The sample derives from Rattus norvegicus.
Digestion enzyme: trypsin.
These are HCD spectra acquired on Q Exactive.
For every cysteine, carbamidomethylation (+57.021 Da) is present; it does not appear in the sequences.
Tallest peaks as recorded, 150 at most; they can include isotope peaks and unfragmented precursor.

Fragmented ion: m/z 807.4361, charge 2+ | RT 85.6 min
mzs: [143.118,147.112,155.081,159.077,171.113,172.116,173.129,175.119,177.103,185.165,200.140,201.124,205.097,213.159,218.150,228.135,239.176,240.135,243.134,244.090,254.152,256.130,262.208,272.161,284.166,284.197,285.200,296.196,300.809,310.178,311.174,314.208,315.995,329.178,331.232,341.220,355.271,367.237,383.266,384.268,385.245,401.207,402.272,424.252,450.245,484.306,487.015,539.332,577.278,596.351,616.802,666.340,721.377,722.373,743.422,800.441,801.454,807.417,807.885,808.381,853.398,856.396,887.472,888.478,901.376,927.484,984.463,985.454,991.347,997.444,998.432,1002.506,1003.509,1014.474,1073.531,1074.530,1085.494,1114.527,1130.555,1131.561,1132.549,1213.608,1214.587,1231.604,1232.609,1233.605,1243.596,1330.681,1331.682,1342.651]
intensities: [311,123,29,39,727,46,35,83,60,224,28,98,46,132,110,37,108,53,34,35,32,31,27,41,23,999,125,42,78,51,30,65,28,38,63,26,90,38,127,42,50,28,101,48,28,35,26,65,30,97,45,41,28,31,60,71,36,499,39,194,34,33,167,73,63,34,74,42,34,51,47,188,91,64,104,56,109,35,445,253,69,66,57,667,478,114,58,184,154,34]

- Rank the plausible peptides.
  AVLVTGADSGFGHALAK (99%)

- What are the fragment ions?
  143.118 a2, 147.112 y1, 159.077 int. TG, 171.113 b2, 172.116 b2 M+1, 177.103 int. GF-CO, 185.165 int. VL-CO, 200.140 y2-H2O, 201.124 y2-NH3, 205.097 int. GF, 213.159 int. VL, 218.150 y2, 244.090 int. GAD, 284.197 b3, 285.200 b3 M+1, 314.208 y3-NH3, 331.232 y3, 355.271 a4, 383.266 b4, 384.268 b4 M+1, 385.245 y4-NH3, 402.272 y4, 484.306 b5, 539.332 y5, 596.351 y6, 722.373 y15²⁺, 743.422 y7, 800.441 y8, 887.472 y9, 888.478 y9 M+1, 1002.506 y10, 1003.509 y10 M+1, 1073.531 y11, 1074.530 y11 M+1, 1130.555 y12, 1131.561 y12 M+1, 1213.608 y13-H2O, 1214.587 y13-NH3, 1231.604 y13, 1232.609 y13 M+1, 1233.605 y13 M+2, 1330.681 y14, 1331.682 y14 M+1

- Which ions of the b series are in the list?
  b2, b3, b4 and b5.

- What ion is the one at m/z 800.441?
  The peak at m/z 800.441 is assigned to y8, which represents the last 8 residues (GFGHALAK), charge 1+.

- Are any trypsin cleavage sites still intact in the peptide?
  It has none.